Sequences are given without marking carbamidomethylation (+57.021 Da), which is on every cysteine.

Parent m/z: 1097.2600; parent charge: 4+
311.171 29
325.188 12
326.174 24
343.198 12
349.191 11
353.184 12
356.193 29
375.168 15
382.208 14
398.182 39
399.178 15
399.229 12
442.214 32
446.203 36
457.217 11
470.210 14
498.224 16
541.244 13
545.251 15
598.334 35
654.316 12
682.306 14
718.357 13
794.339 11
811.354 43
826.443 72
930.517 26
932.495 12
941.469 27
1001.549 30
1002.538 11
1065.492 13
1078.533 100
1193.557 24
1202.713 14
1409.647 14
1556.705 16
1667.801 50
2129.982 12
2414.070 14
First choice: MAGLNAIQTYVPWNFHEPWPGQYQFSEDHDVEYFLR with an M+1 precursor
Estimated probability: 0.45
Competing matches: n/a
Neutral mass: 4385.011 Da (M+1 peak)
Fragment assignments:
int(IQT-H2O)	325.188
int(IQT)	343.198
int(AGLN)	356.193
int(PWN)	398.182
int(NFH)	399.178
int(PGQY)	446.203
b5-NH3	470.210
b6-NH3	541.244
int(PWNF)	545.251
y4	598.334
b7-NH3	654.316
int(PWNFH)	682.306
int(PWNFHE)	811.354
y6	826.443
y7	941.469
y17²⁺	1065.492
y8	1078.533
y9	1193.557
y11	1409.647
y12	1556.705
y17	2129.982

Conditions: Biological source: Homo sapiens. Sample details: material: urinary exosomes. Cleavage enzyme: trypsin. Tandem mass spectra were obtained by HCD.